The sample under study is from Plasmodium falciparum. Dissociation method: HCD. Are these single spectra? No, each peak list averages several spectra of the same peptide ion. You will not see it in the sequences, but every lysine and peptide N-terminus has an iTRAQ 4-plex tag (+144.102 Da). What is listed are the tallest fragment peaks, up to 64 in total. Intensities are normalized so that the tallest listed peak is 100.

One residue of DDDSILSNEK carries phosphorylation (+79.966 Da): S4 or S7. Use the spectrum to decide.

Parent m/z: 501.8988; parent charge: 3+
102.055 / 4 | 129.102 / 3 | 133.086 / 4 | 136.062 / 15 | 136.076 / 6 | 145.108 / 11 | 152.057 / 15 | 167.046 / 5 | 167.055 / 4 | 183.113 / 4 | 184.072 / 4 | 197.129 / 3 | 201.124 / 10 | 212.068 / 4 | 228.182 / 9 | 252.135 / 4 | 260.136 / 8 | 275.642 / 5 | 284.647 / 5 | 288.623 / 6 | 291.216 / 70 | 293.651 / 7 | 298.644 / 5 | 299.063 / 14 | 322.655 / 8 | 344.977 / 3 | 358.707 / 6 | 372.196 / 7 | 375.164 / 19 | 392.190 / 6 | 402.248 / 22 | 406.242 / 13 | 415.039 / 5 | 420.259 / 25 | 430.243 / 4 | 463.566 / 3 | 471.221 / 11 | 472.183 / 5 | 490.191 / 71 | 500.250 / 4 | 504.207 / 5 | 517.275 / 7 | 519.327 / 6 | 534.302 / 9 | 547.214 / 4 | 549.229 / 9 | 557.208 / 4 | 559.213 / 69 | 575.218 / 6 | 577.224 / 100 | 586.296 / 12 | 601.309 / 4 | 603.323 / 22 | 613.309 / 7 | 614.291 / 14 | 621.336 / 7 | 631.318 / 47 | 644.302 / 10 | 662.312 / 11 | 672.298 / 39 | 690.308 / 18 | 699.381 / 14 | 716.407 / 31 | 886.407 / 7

The observation of b4 at 577.224 and b5 at 690.308 is consistent with S7 and inconsistent with S4. S7 carries the modification: DDDSILS(+79.97)NEK.

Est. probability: 99%
Ion assignments:
imm(E)	102.055
tag ion	145.108
int. SI-H2O	183.113
int. SI	201.124
b1	260.136
y1	291.216
y5-H3PO4++	358.707
b2	375.164
y2-H2O	402.248
y2	420.259
b3-H2O	472.183
b3	490.191
y3-NH3	517.275
y3	534.302
a4	549.229
b4-H2O	559.213
b4	577.224
y4-H3PO4	603.323
a5	662.312
b5-H2O	672.298
b5	690.308
y5-H3PO4	716.407